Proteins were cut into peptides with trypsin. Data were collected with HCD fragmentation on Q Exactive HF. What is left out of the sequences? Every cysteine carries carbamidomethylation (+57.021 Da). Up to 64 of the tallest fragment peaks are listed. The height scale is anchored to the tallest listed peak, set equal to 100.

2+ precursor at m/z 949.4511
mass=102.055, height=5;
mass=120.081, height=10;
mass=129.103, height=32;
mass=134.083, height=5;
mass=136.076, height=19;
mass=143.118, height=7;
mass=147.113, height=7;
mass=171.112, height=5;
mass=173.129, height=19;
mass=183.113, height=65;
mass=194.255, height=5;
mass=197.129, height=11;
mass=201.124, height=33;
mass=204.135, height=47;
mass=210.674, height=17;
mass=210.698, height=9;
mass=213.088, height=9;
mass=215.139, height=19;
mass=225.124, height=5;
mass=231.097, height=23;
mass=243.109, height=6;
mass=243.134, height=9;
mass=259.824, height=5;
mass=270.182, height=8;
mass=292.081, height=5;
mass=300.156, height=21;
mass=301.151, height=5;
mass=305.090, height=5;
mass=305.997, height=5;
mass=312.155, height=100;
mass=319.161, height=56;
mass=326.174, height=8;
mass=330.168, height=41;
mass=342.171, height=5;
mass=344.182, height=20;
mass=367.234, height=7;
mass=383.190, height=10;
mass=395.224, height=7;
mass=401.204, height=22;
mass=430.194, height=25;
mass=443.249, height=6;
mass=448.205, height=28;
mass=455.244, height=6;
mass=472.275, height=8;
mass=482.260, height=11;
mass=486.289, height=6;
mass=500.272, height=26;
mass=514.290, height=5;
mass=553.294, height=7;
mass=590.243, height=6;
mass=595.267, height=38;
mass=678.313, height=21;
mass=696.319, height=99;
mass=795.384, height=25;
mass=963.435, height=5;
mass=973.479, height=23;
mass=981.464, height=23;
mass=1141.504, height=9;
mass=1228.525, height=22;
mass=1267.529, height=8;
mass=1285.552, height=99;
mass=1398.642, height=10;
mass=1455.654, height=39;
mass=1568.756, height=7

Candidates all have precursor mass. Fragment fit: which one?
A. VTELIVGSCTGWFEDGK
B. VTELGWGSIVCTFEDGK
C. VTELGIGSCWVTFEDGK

Choose C, VTELGIGSCWVTFEDGK. The b and y ion matches total 10 for A, 13 for B and 18 for C.

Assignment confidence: 99%
Interpreted peaks:
102.055	E immonium
120.081	F immonium
129.103	y1-H2O
143.118	internal LG-CO
147.113	y1
171.112	internal LG
173.129	a2
183.113	b2-H2O
201.124	b2
204.135	y2
213.088	internal TE-H2O
215.139	internal EL-CO
225.124	internal EL-H2O
231.097	internal TE
243.134	internal EL
300.156	internal ELG
301.151	y3-H2O
305.090	internal GSC
312.155	b3-H2O
319.161	y3
330.168	b3
344.182	internal TEL
401.204	internal TELG
430.194	y4-H2O
443.249	b4
448.205	y4
472.275	a5
482.260	b5-H2O
500.272	b5
595.267	y5
678.313	y6-H2O
696.319	y6
795.384	y7
981.464	y8
1141.504	y9
1228.525	y10
1267.529	y11-H2O
1285.552	y11
1398.642	y12
1455.654	y13
1568.756	y14